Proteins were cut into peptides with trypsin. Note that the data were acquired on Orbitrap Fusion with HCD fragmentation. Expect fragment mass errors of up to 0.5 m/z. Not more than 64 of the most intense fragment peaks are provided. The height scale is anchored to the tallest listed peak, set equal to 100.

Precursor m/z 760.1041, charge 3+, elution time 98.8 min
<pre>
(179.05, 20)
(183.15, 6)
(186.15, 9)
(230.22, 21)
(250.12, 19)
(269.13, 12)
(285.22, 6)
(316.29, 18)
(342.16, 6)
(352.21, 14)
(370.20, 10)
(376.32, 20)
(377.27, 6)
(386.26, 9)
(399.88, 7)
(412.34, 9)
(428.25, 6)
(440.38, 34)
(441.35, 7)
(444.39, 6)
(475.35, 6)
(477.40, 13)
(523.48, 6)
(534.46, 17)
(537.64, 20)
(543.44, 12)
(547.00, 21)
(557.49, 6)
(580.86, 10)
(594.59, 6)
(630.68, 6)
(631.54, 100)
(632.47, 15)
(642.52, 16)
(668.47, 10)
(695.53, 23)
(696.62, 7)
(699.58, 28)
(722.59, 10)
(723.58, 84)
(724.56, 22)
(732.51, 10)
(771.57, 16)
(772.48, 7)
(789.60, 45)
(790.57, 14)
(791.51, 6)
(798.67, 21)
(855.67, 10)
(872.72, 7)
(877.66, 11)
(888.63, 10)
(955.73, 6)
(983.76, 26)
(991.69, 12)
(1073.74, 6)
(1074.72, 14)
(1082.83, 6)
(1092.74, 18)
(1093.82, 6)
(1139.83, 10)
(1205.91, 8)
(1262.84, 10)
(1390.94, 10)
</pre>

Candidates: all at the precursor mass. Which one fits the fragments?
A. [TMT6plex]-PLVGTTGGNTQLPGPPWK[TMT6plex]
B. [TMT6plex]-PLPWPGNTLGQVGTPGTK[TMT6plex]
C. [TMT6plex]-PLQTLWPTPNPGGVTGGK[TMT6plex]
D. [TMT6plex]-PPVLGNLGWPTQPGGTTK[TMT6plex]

Option: B; peptide: [TMT6plex]-PLPWPGNTLGQVGTPGTK[TMT6plex]. How many b and y ions does each candidate match? 5 for A, 19 for B, 3 for C and 4 for D.

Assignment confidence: 0.99
Interpreted peaks: y1 at 376.32 | y2 at 477.40 | y3 at 534.46 | y4 at 631.54 | y4^2 at 316.29 | y5 at 732.51 | y6 at 789.60 | y7 at 888.63 | y9 at 1073.74 | y9^2 at 537.64 | b2 at 440.38 | b4 at 723.58 | b6 at 877.66 | b7 at 991.69 | b8 at 1092.74 | b8^2 at 547.00 | b9 at 1205.91 | b10 at 1262.84 | b11 at 1390.94 | y6-H2O at 771.57 | b8-H2O at 1074.72 | a2 at 412.34 | a4 at 695.53 | y1 iso1 at 377.27 | b2 iso1 at 441.35 | y4 iso1 at 632.47 | b4 iso1 at 724.56 | y6-H2O iso1 at 772.48 | y6 iso1 at 790.57 | b8 iso1 at 1093.82